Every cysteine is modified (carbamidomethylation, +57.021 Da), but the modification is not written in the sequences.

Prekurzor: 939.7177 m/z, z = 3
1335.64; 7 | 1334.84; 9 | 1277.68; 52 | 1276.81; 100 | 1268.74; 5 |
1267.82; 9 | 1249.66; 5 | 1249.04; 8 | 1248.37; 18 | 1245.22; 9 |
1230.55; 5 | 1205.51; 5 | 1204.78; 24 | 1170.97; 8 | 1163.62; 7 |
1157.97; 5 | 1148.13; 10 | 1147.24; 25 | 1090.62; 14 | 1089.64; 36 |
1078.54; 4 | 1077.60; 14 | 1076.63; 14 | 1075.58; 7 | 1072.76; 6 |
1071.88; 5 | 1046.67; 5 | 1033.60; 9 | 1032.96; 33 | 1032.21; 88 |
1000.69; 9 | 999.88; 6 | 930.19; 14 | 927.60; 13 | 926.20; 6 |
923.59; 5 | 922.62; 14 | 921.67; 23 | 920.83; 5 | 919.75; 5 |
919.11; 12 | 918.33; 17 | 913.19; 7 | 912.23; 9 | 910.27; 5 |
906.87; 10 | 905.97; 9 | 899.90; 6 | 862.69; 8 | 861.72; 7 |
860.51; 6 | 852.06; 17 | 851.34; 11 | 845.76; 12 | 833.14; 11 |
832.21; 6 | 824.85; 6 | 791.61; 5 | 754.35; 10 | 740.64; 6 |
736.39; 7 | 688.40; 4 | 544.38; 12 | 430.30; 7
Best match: TYGSDDDPNEEDSSTFSYKDM[+15.9949]IQR with an M+1 precursor
Confidence in the match: 0.30
Competing matches: TYGSDDDPN[+0.9840]EEDSSTFSYKDM[+15.9949]IQR, 0.30; TYGSDDDPNEEDSSTFSYKDM[+15.9949]IQ[+0.9840]R, 0.25; anything else, 0.15
Neutral mass: 2816.131 Da (M+1 peak)
Peaks accounted for (first sequence): 1032.21 is y17^2 | 1089.64 is y18^2 | 1147.24 is y19^2 | 1204.78 is y20^2 | 1276.81 is y22^2 | 905.97 is y23^3 | 754.35 is b7 | 851.34 is b8 | 1205.51 is b11-H2O | 1248.37 is y21^2 or b22-H2O^2

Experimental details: Species: Magallana gigas. Digestion: trypsin. Fragment masses are of low resolution, good to about 0.5 m/z.